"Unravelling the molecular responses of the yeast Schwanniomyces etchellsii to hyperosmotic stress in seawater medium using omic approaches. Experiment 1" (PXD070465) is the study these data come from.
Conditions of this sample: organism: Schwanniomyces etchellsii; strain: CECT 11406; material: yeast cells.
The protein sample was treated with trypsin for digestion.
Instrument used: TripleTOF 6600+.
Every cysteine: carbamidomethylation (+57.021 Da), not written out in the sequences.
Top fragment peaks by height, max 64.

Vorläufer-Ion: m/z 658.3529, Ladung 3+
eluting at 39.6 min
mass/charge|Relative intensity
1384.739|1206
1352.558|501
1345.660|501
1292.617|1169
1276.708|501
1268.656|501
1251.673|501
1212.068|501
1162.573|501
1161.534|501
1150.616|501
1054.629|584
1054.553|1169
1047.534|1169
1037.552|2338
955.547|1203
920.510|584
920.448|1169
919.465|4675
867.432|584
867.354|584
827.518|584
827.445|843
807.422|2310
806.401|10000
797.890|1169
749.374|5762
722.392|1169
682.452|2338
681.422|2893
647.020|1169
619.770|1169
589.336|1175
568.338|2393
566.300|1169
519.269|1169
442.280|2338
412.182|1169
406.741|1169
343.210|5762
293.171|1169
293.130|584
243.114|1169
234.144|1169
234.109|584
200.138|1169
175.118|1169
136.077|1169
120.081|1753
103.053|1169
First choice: QVGVIALMNQIGCFVPAR (confidence 99%)
PTMs: only the fixed ones
Formula: C87H145N25O23S2
Explained intensity: 58%
Cleavages seen: 10 of 17
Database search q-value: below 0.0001
Observed mass: 1972.037 Da
Fragment annotation:
ion	m/z
imm. F	120.081
y_1	175.118
a_2	200.138
y_3	343.210
y_4	442.280
b_6	568.338
y_5	589.336
b_7	681.422
y_6	749.374
y_7	806.401
y_8	919.465
b_10-17	1037.552
y_9	1047.534
b_10	1054.553
b_11-17	1150.616
y_11	1292.617